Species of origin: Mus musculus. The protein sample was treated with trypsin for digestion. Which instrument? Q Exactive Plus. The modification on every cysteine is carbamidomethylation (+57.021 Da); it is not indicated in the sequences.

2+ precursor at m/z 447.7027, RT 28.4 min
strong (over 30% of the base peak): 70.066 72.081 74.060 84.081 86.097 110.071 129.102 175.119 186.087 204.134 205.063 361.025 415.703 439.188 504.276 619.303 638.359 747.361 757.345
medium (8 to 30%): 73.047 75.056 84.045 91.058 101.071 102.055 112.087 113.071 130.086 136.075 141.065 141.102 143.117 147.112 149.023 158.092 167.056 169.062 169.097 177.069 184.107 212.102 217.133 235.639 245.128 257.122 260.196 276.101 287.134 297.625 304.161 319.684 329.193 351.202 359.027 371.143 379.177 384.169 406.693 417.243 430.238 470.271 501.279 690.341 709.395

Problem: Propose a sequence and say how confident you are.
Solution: M(+15.99)GAN(+0.98)SLER
P(correct): 0.99
Could also be: none close

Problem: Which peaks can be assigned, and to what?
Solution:
ion	m/z
imm(E-H2O)	84.045
imm(L/I)	86.097
imm(E)	102.055
imm(R-NH3)	112.087
b2-CH4SO	141.065
y1-NH3	158.092
y1	175.119
a2	177.069
b2	205.063
b3-CH4SO	212.102
b3	276.101
y2-NH3	287.134
y2	304.161
p-CH4SO^2+	415.703
y3	417.243
p-NH3^2+	439.188
y4	504.276
y5	619.303
y6	690.341
y7	747.361

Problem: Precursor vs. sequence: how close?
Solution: We calculate m/z 447.7029, so the error is -0.5 ppm.